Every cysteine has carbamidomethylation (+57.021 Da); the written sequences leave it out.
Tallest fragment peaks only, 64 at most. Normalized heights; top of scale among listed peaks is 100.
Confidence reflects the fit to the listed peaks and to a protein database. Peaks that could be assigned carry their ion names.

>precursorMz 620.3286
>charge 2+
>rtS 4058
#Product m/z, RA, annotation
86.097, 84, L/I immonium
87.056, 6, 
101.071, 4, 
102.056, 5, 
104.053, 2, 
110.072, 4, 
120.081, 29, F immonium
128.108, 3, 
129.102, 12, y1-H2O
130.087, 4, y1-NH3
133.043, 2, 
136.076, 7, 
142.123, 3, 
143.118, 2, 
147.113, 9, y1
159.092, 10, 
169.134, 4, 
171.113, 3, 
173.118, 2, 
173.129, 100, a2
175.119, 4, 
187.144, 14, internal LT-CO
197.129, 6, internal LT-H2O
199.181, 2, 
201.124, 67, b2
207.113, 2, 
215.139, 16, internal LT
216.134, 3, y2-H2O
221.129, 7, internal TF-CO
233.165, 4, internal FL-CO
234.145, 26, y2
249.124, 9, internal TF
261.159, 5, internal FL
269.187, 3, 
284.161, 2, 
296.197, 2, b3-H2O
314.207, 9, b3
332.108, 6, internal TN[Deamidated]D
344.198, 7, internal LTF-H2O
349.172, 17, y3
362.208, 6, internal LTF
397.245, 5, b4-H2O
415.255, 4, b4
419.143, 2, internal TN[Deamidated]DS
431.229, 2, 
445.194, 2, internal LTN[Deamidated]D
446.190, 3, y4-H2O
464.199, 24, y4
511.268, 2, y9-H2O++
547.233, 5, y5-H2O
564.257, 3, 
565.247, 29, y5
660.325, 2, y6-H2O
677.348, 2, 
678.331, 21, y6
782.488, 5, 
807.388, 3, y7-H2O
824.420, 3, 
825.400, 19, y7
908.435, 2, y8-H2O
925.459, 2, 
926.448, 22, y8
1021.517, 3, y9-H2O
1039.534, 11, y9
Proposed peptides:
1. SLLTFLTN[Deamidated]DSK | 0.99
Modifications: deamidation on N8 | Mass error: +2.6 ppm | Matched intensity: 87% | Measured neutral mass: 1238.643 Da | Order not fixed by the main ion series: S1-L2

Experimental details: The digest was prepared with trypsin. Which fragmentation method? HCD.